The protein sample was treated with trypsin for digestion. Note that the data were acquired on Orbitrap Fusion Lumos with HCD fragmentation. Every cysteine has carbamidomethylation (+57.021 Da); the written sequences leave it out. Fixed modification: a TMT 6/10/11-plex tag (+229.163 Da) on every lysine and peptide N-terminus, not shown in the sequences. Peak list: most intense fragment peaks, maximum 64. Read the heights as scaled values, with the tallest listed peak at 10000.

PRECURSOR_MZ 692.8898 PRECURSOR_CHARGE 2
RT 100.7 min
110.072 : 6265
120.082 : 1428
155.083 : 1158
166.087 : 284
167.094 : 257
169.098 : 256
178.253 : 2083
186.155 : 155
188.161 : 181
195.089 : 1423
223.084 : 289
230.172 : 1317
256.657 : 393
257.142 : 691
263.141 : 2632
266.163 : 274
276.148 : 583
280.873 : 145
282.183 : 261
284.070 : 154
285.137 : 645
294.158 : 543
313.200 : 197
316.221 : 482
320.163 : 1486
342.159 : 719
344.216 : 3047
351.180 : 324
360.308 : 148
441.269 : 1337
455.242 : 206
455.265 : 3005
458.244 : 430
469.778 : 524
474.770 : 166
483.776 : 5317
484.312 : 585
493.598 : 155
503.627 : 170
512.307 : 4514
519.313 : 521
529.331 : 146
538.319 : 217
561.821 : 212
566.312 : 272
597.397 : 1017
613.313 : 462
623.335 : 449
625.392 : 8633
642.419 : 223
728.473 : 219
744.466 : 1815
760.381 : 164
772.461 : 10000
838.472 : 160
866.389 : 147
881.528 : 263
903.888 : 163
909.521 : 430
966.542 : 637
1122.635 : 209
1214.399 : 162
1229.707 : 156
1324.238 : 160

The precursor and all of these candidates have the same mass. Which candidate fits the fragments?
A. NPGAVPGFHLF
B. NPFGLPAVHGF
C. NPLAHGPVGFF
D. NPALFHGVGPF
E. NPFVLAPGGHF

Option D.

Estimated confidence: 99%
Peak labels:
y_1 +F	166.087
y_2 +P	263.141
y_3 +G	320.163
y_6 +HGV	613.313
y_7 +F	760.381
b_1 +N	344.216
b_2 +P	441.269
b_3 +A	512.307
b_4 +L	625.392
b_5 +F	772.461
b_6 +H	909.521
b_6 2+	455.265
b_7 +G	966.542
b_7 2+	483.776
b_9 +VG	1122.635
b_9 2+	561.821
b_7-H2O 2+	474.770
a_1	316.221
a_3	484.312
a_4	597.397
a_5	744.466
a_6	881.528
GP internal	155.083
HG-CO internal	167.094
PA internal	169.098
HG internal	195.089
FH-CO internal	257.142
PAL internal	282.183
FH internal	285.137
HGV internal	294.158
FHG internal	342.159
HGVG internal	351.180
LFHG internal	455.242
PALFH internal	566.312
PALFHG internal	623.335
H immonium	110.072
F immonium	120.082
whole tag	230.172